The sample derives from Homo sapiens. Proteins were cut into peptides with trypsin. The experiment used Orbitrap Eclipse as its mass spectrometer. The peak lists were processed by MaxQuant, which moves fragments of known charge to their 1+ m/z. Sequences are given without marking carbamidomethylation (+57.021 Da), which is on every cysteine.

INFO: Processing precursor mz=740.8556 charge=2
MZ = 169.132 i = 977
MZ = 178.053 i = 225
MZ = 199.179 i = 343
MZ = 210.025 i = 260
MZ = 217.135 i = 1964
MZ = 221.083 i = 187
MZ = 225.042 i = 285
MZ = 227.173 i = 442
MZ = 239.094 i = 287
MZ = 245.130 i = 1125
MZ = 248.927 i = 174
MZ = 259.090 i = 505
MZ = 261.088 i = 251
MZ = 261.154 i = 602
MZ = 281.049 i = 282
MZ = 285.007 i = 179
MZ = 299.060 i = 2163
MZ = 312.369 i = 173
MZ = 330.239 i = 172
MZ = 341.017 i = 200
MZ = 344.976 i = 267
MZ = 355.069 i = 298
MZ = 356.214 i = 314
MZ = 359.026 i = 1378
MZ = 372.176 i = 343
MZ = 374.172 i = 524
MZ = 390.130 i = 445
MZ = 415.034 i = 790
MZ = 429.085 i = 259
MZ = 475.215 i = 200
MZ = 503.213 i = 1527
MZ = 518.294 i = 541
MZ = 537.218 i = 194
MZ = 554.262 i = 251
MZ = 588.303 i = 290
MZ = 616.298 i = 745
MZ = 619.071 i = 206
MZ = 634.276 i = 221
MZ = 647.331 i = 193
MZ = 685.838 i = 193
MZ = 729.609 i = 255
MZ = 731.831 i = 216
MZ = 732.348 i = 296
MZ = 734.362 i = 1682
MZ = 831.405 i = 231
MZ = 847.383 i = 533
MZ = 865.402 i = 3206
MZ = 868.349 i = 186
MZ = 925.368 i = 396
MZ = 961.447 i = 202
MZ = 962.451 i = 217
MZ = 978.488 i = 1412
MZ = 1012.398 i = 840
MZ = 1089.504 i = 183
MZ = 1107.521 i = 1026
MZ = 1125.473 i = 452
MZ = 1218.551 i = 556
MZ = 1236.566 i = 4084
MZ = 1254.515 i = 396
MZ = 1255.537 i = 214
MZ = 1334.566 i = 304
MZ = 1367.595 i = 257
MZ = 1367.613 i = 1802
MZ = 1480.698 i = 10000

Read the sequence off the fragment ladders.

The precursor sits at m/z 740.8556 with charge 2+, so the neutral mass is 1479.697 Da.

Stepping through the y ions from the C-terminus, beginning from water plus a proton (19.018):
y2 261.154: +242.136 = a mass that would fit E + L/I, or K + N
y4 518.294: +257.140 = a mass that would fit E + K, or R + T
y5 647.331: +129.037 = E
y6 734.362: +87.031 = S
y7 865.402: +131.040 = M
y8 978.488: +113.086 = L/I
y9 1107.521: +129.033 = E
y10 1236.566: +129.045 = E
y11 1367.613: +131.047 = M
Last y -> MH+ (whole peptide): 113.09 = L/I

Here is the b series, read from the N-terminus and starting from a proton (1.007):
b2 245.130: +244.123 = a mass that would fit F + P, or L/I + M
b3 374.172: +129.042 = E
b4 503.213: +129.041 = E
b5 616.298: +113.085 = L/I

Putting the steps together: LMEELMSE[257.140][242.136]. This is not a full sequence. L is written for L/I.

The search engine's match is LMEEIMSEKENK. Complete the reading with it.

257.140 Da is KE, whose residues add up to 257.138.
242.136 Da is NK, whose residues add up to 242.138.
Its calculated mass is 1479.695 Da, and the precursor gives 1479.697.

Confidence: 99%
Matched peaks:
precursor: 1480.698
y10: 1236.566
y7: 865.402
a2: 217.135
y11: 1367.613
y6: 734.362
b4: 503.213
y8: 978.488
b2: 245.130
y9: 1107.521
b5: 616.298
y2: 261.154
y10-H2O: 1218.551
y4: 518.294
b3: 374.172
EE internal: 259.090
MEE internal: 390.130
EEI internal: 372.176
a5: 588.303
ME internal: 261.088
y9^2: 554.262
a4: 475.215
y5: 647.331